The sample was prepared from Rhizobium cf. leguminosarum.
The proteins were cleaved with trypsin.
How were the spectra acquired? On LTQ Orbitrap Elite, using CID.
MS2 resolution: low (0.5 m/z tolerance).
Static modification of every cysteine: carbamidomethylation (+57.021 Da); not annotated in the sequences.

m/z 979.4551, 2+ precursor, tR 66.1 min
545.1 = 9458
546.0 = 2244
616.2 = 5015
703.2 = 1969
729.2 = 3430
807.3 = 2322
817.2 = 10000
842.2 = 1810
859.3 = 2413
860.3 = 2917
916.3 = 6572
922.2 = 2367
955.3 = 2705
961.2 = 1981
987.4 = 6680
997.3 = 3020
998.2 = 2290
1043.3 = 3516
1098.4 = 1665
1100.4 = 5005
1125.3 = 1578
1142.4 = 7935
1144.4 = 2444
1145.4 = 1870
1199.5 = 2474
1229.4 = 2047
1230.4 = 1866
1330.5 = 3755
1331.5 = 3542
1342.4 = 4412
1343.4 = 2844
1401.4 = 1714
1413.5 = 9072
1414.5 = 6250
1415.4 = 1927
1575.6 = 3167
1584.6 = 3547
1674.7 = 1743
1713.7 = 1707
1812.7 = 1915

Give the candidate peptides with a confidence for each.
1. DELQAAGEFHMLAPGESR (secure, 99%)

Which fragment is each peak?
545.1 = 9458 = y5
546.0 = 2244 = y5 M+1
616.2 = 5015 = y6
703.2 = 1969 = none
729.2 = 3430 = y7
807.3 = 2322 = none
817.2 = 10000 = none
842.2 = 1810 = y8-H2O
859.3 = 2413 = none
860.3 = 2917 = y8
916.3 = 6572 = none
922.2 = 2367 = y17++
955.3 = 2705 = none
961.2 = 1981 = b9
987.4 = 6680 = none
997.3 = 3020 = y9
998.2 = 2290 = y9 M+1
1043.3 = 3516 = none
1098.4 = 1665 = b10
1100.4 = 5005 = none
1125.3 = 1578 = none
1142.4 = 7935 = none
1144.4 = 2444 = y10
1145.4 = 1870 = y10 M+1
1199.5 = 2474 = none
1229.4 = 2047 = b11
1230.4 = 1866 = b11 M+1
1330.5 = 3755 = y12
1331.5 = 3542 = y12 M+1
1342.4 = 4412 = b12
1343.4 = 2844 = b12 M+1
1401.4 = 1714 = y13
1413.5 = 9072 = b13
1414.5 = 6250 = b13 M+1
1415.4 = 1927 = none
1575.6 = 3167 = none
1584.6 = 3547 = none
1674.7 = 1743 = none
1713.7 = 1707 = y16
1812.7 = 1915 = none

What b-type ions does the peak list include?
b9, b10, b11, b12 and b13.

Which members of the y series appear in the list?
y5, y6, y7, y8, y9, y10, y12, y13, y16 and y17.